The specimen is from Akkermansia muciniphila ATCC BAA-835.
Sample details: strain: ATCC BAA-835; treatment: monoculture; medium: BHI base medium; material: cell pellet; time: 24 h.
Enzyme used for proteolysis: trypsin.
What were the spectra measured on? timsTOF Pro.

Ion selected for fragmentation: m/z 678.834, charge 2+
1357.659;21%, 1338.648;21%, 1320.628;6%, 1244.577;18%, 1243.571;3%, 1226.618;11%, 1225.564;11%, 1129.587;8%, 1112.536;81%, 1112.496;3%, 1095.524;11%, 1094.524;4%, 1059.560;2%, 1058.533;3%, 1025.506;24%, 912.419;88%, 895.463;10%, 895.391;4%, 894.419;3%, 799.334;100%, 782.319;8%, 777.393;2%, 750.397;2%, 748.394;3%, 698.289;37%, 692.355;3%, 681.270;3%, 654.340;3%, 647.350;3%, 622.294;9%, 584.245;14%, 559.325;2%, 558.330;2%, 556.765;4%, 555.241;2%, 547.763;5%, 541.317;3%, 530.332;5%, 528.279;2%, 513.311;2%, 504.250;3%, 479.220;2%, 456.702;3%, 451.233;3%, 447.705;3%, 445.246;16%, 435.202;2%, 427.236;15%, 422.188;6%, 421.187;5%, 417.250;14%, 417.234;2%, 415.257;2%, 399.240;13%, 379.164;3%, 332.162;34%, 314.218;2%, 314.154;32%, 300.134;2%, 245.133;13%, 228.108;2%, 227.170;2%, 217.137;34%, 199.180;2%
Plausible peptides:
1. IMSILTNYMDR [confident, 99%]
Monoisotopic mass: 1355.6577 Da
Backbone bonds with an ion: 8 of 10
Protein match: Prepilin-type N-terminal cleavage/methylation domain-containing protein (Amuc_0745, B2UQ46)
Position in protein: 100-110
Organism: Akkermansia muciniphila
Observed mass: 1355.653 Da
Marked peaks: {"217.137": "a2", "245.133": "b2", "314.154": "b3-H2O", "332.162": "b3", "417.250": "a4", "421.187": "y3", "427.236": "b4-H2O", "445.246": "b4", "447.705": "y7-H2O 2+", "504.250": "y8-H2O 2+", "530.332": "a5", "547.763": "y9-H2O 2+", "556.765": "y9 2+", "558.330": "b5", "584.245": "y4", "622.294": "y10 2+", "681.270": "y5-NH3", "698.289": "y5", "782.319": "y6-NH3", "799.334": "y6", "894.419": "y7-H2O", "895.391": "y7-NH3", "912.419": "y7", "1025.506": "y8", "1094.524": "y9-H2O", "1095.524": "y9-NH3", "1112.536": "y9", "1225.564": "y10-H2O", "1243.571": "y10"}